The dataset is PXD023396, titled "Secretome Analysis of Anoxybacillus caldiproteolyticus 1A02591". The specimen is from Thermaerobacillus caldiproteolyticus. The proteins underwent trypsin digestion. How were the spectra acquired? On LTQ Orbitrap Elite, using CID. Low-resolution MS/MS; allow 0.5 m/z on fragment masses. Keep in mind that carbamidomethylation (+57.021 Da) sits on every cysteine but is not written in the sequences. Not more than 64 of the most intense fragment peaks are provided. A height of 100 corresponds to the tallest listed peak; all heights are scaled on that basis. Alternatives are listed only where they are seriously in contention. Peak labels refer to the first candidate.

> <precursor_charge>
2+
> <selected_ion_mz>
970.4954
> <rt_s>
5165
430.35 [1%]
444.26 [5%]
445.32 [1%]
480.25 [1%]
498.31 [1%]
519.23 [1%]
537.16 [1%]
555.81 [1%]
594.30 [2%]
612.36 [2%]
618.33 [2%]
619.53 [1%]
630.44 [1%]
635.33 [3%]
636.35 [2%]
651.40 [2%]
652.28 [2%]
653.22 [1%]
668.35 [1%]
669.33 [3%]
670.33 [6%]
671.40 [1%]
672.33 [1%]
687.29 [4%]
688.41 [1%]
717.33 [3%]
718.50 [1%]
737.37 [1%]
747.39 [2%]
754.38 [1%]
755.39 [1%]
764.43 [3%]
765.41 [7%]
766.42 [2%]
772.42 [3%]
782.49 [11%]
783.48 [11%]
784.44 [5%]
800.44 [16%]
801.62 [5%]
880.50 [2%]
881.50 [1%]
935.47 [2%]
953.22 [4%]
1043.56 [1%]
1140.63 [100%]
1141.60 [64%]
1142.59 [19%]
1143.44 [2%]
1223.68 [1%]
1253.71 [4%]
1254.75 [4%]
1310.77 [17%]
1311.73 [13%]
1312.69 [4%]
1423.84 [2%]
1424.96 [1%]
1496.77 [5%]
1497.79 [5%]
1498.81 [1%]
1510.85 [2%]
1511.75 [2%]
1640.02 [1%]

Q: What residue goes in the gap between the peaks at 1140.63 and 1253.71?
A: Measured gap 113.08 versus residue mass 113.08: a match to leucine or isoleucine (L/I).

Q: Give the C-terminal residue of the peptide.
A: K, lysine.

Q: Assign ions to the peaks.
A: 444.26 y4, 717.33 y6, 1140.63 y9, 1253.71 y10, 1310.77 y11, 687.29 b7, 800.44 b8, 1496.77 b13, 618.33 y10-18^2+, 612.36 b6-18, 669.33 b7-18, 670.33 b7-17, 782.49 b8-18, 783.48 b8-17, 772.42 a8, 445.32 y4 13C, 671.40 b7-17 13C, 688.41 b7 13C, 718.50 y6 13C, 784.44 b8-17 13C, 801.62 b8 13C, 1141.60 y9 13C, 1254.75 y10 13C, 1311.73 y11 13C, 1497.79 b13 13C

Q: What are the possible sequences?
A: NSVESLGIPYYCIPVTK - 99%